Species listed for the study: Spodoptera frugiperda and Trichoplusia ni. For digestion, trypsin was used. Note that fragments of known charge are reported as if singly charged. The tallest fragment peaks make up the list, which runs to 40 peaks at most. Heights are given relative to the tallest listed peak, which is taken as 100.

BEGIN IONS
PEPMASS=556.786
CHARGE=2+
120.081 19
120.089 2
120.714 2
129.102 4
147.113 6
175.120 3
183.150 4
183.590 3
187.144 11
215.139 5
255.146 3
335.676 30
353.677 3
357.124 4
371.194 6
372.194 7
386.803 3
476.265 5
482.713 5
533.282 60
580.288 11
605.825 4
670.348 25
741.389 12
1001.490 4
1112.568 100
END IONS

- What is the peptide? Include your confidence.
  (-17.03)-QLFAHGGFPR
Est. probability: 99%
Other possibilities: n/a

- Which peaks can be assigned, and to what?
  immonium F = 120.081; y1 = 175.120; y2-17 = 255.146; y6^2 = 335.676; y7^2 = 371.194; b3 = 372.194; y4 = 476.265; y5 = 533.282; b5 = 580.288; y6 = 670.348; y7 = 741.389; parent = 1112.568

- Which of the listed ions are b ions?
  b3 and b5.

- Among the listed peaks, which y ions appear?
  y1, y4, y5, y6 and y7.

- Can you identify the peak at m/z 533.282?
  The signal at m/z 533.282 corresponds to y5, namely the last 5 residues (GGFPR), charge 1+.

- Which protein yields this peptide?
  Small ribosomal subunit protein mS29 (LOC113496668, A0A7E5VUE2, Trichoplusia ni), residues 47 to 56.